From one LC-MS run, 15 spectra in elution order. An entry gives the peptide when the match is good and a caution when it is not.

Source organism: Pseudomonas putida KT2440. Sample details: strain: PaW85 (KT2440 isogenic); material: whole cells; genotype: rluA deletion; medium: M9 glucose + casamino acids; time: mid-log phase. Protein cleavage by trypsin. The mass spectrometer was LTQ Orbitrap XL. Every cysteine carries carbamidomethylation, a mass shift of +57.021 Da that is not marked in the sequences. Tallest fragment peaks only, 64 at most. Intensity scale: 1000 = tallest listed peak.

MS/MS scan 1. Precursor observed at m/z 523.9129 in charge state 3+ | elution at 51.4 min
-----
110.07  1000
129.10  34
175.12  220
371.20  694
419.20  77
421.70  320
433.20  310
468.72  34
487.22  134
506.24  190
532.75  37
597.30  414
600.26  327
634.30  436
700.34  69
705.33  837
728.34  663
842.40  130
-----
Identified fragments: 110.07 (imm. H); 175.12 (y1); 371.20 (b3); 421.70 (y7^2); 433.20 (b7^2); 468.72 (b8^2); 487.22 (y8^2); 506.24 (y4); 532.75 (b9^2); 597.30 (b5); 600.26 (y10^2); 634.30 (y5); 700.34 (a6); 705.33 (y6); 728.34 (b6); 842.40 (y7)
Shortlist:
* RVDPEMHAQAMER, 99%
Calculated monoisotopic mass: 1568.7188 Da
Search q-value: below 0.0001

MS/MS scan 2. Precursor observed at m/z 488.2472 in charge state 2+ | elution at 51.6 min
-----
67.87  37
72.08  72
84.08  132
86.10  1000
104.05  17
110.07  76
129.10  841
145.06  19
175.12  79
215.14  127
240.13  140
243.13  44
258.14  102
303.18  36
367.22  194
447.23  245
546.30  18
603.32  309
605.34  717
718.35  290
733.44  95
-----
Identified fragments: 72.08 (imm. V); 86.10 (imm. L/I); 145.06 (b2); 175.12 (y1); 240.13 (b3-18); 258.14 (b3); 447.23 (y4); 546.30 (y5); 603.32 (y6); 718.35 (y7)
Shortlist:
* SGLDGVANSR, 99%
Calculated monoisotopic mass: 974.4781 Da
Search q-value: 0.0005

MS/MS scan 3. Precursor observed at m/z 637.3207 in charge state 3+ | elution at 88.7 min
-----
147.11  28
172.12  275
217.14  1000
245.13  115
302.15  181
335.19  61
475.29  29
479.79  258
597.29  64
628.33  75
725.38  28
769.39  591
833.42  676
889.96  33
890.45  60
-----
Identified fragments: 147.11 (y1); 217.14 (a2); 245.13 (b2); 302.15 (b3); 335.19 (y3); 597.29 (y5); 725.38 (y6); 769.39 (y13^2); 833.42 (y15^2); 889.96 (y16^2)
Shortlist:
* MIGAPEKETEVKFDTSK, 99%
Calculated monoisotopic mass: 1908.9503 Da
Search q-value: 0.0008

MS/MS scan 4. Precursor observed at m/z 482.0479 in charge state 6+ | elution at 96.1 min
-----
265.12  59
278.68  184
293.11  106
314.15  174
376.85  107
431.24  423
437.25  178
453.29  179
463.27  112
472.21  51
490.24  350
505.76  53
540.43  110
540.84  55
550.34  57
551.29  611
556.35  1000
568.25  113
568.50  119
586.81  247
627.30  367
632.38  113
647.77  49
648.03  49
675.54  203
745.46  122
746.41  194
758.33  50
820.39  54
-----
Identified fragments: 314.15 (y4^2); 376.85 (y9^3); 472.21 (y7^2); 490.24 (y3); 627.30 (y4); 758.33 (y5)
Shortlist:
* ATQDTTHYDYYREDGKNAMHWER, 60%

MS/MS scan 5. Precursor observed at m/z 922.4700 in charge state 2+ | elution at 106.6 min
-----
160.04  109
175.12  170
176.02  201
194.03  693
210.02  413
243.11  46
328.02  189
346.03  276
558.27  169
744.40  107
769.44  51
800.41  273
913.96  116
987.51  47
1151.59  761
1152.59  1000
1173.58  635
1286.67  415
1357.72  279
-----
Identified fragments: 175.12 (y1); 243.11 (internal ANG); 558.27 (b5); 744.40 (y7); 800.41 (y15^2); 913.96 (p-17^2); 987.51 (y9); 1173.58 (y11); 1286.67 (y12); 1357.72 (y13)
Shortlist:
* MLNQALGEDKANGLVDR, 90%
Calculated monoisotopic mass: 1842.9258 Da
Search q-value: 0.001

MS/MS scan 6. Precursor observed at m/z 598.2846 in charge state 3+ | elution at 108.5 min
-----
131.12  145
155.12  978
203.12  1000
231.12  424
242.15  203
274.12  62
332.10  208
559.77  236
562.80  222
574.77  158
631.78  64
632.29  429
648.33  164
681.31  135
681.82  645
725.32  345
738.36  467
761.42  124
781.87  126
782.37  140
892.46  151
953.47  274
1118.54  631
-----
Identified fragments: 203.12 (a2); 231.12 (b2); 274.12 (internal LC); 332.10 (internal CGN); 559.77 (y9^2); 648.33 (y5); 725.32 (y12^2); 761.42 (y6); 781.87 (y13^2); 782.37 (y13^2 isotope); 892.46 (y7); 1118.54 (y9)
Shortlist:
* VMLCGNPEMIDETRK, 90%
Calculated monoisotopic mass: 1791.8318 Da
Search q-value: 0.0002

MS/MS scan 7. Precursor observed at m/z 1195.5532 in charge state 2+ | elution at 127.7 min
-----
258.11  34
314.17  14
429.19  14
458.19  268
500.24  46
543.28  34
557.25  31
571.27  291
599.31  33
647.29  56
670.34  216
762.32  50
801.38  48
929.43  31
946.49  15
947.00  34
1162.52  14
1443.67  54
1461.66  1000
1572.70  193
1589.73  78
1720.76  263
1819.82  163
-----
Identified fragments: 258.11 (b3); 314.17 (internal AEI); 458.19 (b5); 571.27 (b6); 647.29 (y6); 670.34 (b7); 762.32 (y7); 801.38 (b8); 929.43 (b9); 1162.52 (y11); 1443.67 (y14-18); 1461.66 (y14); 1572.70 (y15-17); 1589.73 (y15); 1720.76 (y16); 1819.82 (y17)
Shortlist:
* AADAEIVMQPTTSAELDQDGAEK, 90%
Calculated monoisotopic mass: 2389.0955 Da
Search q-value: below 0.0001

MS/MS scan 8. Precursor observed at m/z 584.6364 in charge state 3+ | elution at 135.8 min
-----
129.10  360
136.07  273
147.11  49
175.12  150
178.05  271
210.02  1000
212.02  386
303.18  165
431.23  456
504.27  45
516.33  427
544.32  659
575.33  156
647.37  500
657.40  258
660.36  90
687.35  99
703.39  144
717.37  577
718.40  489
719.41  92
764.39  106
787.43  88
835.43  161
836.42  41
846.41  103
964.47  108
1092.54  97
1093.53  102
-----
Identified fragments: 129.10 (y1-18); 147.11 (y1); 504.27 (y4); 516.33 (b4); 647.37 (b5); 660.36 (y6); 717.37 (y7); 718.40 (b6); 787.43 (b7-18); 846.41 (y8); 1092.54 (b10)
Shortlist:
* RIVFMASTEGGVDIEK, 99%
Calculated monoisotopic mass: 1750.8924 Da
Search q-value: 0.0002
Another precursor seems to contribute: TTRELYAEQLIQAGR/3 at m/z 583.65, with 175.12 (y1); 303.18 (y3); 431.23 (y4); 544.32 (y5); 657.40 (y6); 764.39 (b6); 964.47 (b8)

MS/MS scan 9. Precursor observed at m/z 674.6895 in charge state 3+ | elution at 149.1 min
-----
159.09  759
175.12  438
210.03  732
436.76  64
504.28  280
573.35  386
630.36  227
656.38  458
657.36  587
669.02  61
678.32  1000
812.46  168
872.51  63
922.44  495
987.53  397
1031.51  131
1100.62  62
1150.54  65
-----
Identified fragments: 159.09 (imm. W); 175.12 (y1); 436.76 (y7^2); 573.35 (y4); 669.02 (p-17^3); 678.32 (b5); 872.51 (y7); 922.44 (b7); 987.53 (y8); 1100.62 (y9); 1150.54 (b9)
Shortlist:
* RYTQEPFLDNGKLVWR, 90%
Calculated monoisotopic mass: 2021.0483 Da
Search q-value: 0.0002

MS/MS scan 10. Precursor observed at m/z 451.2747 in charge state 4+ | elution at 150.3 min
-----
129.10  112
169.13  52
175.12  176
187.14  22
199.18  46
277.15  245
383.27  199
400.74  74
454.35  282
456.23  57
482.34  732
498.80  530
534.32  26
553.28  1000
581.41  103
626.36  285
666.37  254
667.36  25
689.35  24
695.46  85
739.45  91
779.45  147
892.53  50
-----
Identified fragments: 175.12 (y1); 277.15 (y5^2); 383.27 (b3); 454.35 (a4); 456.23 (y4); 482.34 (b4); 553.28 (y5); 581.41 (b5); 666.37 (y6); 779.45 (y7); 892.53 (y8)
Shortlist:
* RLLVVGGAGSLLLPSGHR, 99%
Calculated monoisotopic mass: 1801.0686 Da
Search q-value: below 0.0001

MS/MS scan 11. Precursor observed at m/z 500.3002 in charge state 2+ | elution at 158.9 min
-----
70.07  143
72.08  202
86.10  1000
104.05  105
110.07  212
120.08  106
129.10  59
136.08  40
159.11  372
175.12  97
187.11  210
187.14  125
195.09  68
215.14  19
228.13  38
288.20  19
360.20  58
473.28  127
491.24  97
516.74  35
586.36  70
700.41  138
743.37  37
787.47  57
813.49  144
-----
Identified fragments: 72.08 (imm. V); 86.10 (imm. L/I); 159.11 (a2); 175.12 (y1); 187.11 (b2); 228.13 (internal LN); 360.20 (y3); 473.28 (y4); 586.36 (y5); 700.41 (y6); 813.49 (y7)
Shortlist:
* SVLNLLQGR, 99%
Calculated monoisotopic mass: 998.5873 Da
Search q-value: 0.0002

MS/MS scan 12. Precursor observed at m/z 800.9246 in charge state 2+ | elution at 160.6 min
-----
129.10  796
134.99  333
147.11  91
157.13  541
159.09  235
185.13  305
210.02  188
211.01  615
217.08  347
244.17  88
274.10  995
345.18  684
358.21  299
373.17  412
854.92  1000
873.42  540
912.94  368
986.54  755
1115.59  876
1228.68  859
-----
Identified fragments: 129.10 (y1-18); 147.11 (y1); 217.08 (b2); 244.17 (y2); 274.10 (b3); 345.18 (a4); 358.21 (y3); 373.17 (b4); 986.54 (y9); 1115.59 (y10); 1228.68 (y11)
Shortlist:
* SEGVIESDISIINPK, 99%
Calculated monoisotopic mass: 1599.8356 Da
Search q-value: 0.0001

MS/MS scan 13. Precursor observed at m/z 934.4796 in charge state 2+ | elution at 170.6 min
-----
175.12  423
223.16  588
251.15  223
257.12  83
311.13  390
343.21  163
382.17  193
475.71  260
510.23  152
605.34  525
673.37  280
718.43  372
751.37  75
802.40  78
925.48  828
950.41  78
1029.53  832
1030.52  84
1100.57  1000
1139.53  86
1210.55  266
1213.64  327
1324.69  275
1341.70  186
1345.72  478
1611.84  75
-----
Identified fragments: 175.12 (y1); 257.12 (b2); 311.13 (b3-17); 382.17 (b4-17); 510.23 (b5-17); 673.37 (y5); 751.37 (b7-17); 802.40 (y6); 925.48 (p-18^2); 1029.53 (y9); 1100.57 (y10); 1213.64 (y11); 1324.69 (y12-17); 1341.70 (y12); 1611.84 (y15)
Shortlist:
* QQAAQQLAGAVEQEIQR, 99%
Calculated monoisotopic mass: 1866.9548 Da
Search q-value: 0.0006

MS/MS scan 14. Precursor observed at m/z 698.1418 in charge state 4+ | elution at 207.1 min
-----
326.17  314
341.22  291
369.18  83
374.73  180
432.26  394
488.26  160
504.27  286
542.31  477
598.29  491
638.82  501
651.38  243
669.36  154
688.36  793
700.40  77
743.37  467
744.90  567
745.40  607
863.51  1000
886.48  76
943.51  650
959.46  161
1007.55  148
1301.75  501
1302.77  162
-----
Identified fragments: 326.17 (internal PVE); 369.18 (internal PGDV); 374.73 (b6^2); 432.26 (y7^2); 504.27 (b8^2); 638.82 (b11^2); 651.38 (y11^2); 688.36 (b12^2); 744.90 (b13^2); 745.40 (b13^2 isotope); 863.51 (y7); 1007.55 (b8); 1301.75 (y11)
Shortlist:
* LRDILHMQPGDVIPVELPEHLVLR, 90%
Calculated monoisotopic mass: 2788.5422 Da
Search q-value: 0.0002

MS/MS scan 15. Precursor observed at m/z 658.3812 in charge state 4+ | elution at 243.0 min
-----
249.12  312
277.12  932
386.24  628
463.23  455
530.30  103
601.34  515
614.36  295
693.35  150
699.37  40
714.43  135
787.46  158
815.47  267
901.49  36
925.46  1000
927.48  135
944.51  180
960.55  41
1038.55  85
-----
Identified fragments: 530.30 (y4); 601.34 (y5); 614.36 (b5); 714.43 (y6); 787.46 (b14^2); 815.47 (y7); 927.48 (y8-17); 944.51 (y8); 960.55 (y17^2)
Shortlist:
* KIVLCPPAKPLIDQIETIANQLR, 90%
Calculated monoisotopic mass: 2629.4989 Da
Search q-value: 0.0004